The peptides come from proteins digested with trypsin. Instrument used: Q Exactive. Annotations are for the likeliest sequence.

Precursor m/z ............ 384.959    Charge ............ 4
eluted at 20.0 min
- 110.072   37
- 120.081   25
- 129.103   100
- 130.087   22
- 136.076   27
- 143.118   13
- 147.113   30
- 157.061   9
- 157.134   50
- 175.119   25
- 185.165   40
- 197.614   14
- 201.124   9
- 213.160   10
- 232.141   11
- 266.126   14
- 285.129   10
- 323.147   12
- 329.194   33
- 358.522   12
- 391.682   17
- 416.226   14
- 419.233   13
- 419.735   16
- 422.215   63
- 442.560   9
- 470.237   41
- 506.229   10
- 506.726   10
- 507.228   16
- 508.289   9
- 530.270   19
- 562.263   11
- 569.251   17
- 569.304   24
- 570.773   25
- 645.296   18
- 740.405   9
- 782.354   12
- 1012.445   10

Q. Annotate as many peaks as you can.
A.
| m/z | ion |
|---|---|
| 110.072 | Imm-H |
| 175.119 | y1+ |
| 185.165 | a2+ |
| 213.160 | b2+ |
| 232.141 | y2+ |
| 329.194 | y3+ |
| 391.682 | y7++ |
| 416.226 | y4+ |
| 506.726 | y9++ |
| 530.270 | y5+ |
| 562.263 | y10-NH3++ |
| 570.773 | y10++ |
| 645.296 | y6+ |
| 782.354 | y7+ |
| 1012.445 | y9+ |

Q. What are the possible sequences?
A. LVAIKTEHDNSPGR
Confidence: 99%

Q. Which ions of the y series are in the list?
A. y1, y2, y3, y4, y5, y6, y7, y9 and y10.